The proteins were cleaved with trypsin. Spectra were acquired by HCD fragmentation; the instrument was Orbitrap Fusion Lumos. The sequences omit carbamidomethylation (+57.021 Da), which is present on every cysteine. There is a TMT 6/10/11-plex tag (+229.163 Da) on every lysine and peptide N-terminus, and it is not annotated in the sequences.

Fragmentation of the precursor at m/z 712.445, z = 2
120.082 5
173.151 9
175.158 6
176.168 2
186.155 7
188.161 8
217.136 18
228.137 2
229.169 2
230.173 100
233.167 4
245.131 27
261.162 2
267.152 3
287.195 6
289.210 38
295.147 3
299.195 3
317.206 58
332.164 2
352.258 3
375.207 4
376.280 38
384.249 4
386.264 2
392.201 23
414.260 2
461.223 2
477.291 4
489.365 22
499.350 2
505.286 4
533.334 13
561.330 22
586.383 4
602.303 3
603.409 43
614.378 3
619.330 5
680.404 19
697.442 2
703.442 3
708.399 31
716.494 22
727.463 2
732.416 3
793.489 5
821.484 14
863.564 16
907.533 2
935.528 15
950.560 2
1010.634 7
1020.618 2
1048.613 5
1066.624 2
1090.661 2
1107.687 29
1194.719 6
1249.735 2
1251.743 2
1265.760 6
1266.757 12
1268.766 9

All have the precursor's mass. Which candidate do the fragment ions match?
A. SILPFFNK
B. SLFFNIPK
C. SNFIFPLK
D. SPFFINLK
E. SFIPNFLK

Answer: D
Matched b and y ions stand at 4 for A, 4 for B, 6 for C, 14 for D and 6 for E.

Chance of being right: 0.99
Assignments:
Imm-F 120.08
PF-CO internal 217.14
IN internal 228.14
intact tag 230.17
FI-CO internal 233.17
PF internal 245.13
FI internal 261.16
FF-CO internal 267.15
a1 289.21
FF internal 295.15
b1 317.21
FIN internal 375.21
y1 376.28
a2 386.26
PFF internal 392.20
b2 414.26
y2 489.37
PFFI internal 505.29
a3 533.33
b3 561.33
y3-NH3 586.38
y3 603.41
PFFIN internal 619.33
a4 680.40
parent-H2O^2+ 703.44
b4 708.40
y4 716.49
PFFINL internal 732.42
a5 793.49
b5 821.48
y5 863.56
a6 907.53
b6 935.53
y6 1010.63
a7 1020.62
b7 1048.61
y7-NH3 1090.66
y7 1107.69